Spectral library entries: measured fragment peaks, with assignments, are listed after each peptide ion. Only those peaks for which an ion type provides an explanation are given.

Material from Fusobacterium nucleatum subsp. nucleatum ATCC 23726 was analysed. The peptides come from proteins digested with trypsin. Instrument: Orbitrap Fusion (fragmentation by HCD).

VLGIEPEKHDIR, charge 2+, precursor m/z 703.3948
143.118 165 int LG-28
158.093 29 y1-17
171.113 106 int LG
175.119 202 y1
185.165 350 a2
213.160 253 b2
215.139 82 int IE-28
227.103 60 int EP
240.135 52 int EK-18
242.187 37 a3
243.134 134 int IE
258.145 48 int EK
270.182 391 b3
284.198 52 int LGI
288.204 996 y2
300.156 69 int GIE
355.198 87 int PEK
355.271 121 a4
381.188 32 int KHD
383.267 33 b4
403.231 66 y3
413.241 57 int LGIE
425.241 62 b8-17(2+)
447.744 158 y7(2+)
503.261 123 y8-18(2+)
512.267 46 y8(2+)
540.290 124 y4
597.319 85 y10(2+)
607.285 144 int PEKHD
653.861 65 y11(2+)
668.385 179 y5
720.370 34 int PEKHDI
797.429 61 y6
877.457 49 y7-17
894.481 999 y7
1005.513 101 y8-18
1023.523 317 y8
1118.586 106 b10
1136.609 35 y9
1193.629 340 y10
1306.709 28 y11
Confidence in the match: confident

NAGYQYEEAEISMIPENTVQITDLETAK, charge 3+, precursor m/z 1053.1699
158.093 240 a2
186.087 627 b2
200.140 457 y2-18
201.124 417 y2-17
218.150 300 y2
243.109 318 b3
319.198 591 y3
330.167 288 y6-17(2+)
341.146 999 int PEN
406.173 302 b4
442.194 658 int PENT
448.240 273 y4
541.262 249 int PENTV
561.326 520 y5
676.351 477 y6
680.271 266 b6-17
697.296 333 b6
777.400 880 y7
826.336 345 b7
872.469 245 y8-18
890.484 802 y8
938.358 307 b8-17
955.380 462 b8
1009.395 286 b9-17
1026.425 381 b9
1138.441 359 b10-17
1155.459 855 b10
1268.542 650 b11
1337.572 287 b12-18
Confidence in the match: confident

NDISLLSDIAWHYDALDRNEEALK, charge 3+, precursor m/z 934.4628
159.092 61 Imm-W
173.129 134 int IS-28
201.124 283 int IS
202.082 273 a2
212.067 64 b2-18
213.051 62 b2-17
229.119 57 int DI
230.078 999 b2
260.198 94 y2
298.140 163 int DIS-18
314.208 85 y3-17
315.167 72 a3
316.151 265 int DIS
324.146 56 int WH
325.151 57 b3-18
326.135 128 b3-17
331.234 82 y3
343.162 490 b3
387.188 95 int SDIA
395.185 58 int AWH
401.241 59 int SLLS
412.184 389 b4-18
430.194 192 b4
460.278 70 y4
525.269 91 b5-18
543.279 67 b5
787.386 183 y13(2+)
859.467 205 y7
880.428 143 y14(2+)
915.946 143 y15(2+)
972.487 161 y16(2+)
1030.003 93 y17(2+)
1030.507 140 y17(2+) M+1
1065.013 72 y18-17(2+)
1073.518 328 y18(2+)
1087.574 65 y9
1130.060 186 y19(2+)
1158.616 277 y10
1186.603 145 y20(2+)
1221.615 57 y21-17(2+)
1230.118 254 y21(2+)
1273.644 231 y11
1419.685 63 y12-17
1436.709 280 y12
1573.770 325 y13
1759.851 93 y14
1830.878 73 y15
Confidence in the match: confident

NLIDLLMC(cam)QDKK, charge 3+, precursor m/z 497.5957
129.102 336 y1-18
130.086 176 y1-17
133.043 111 Imm-C(cam)
147.113 272 y1
200.140 999 a2
211.108 41 b2-17
228.135 174 b2
257.198 41 y2-18
275.208 298 y2
324.192 58 b3-17
341.220 51 b3
342.203 286 int LID
372.189 52 int QDK
372.226 39 y3-18
390.236 110 y3
404.125 200 int C(cam)QD
405.188 106 y6(2+)
420.138 54 int MC(cam)Q
456.248 38 b4
461.729 72 y7(2+)
473.246 45 int DLLM
501.270 60 y4-17
518.297 58 y4
532.224 48 int C(cam)QDK
535.166 130 int MC(cam)QD
575.785 76 y9(2+)
661.299 60 y5-17
678.327 470 y5
791.353 51 y6-18
792.344 45 y6-17
809.367 610 y6
904.442 41 y7-18
922.452 313 y7
1035.535 95 y8
1150.562 170 y9
Confidence in the match: confident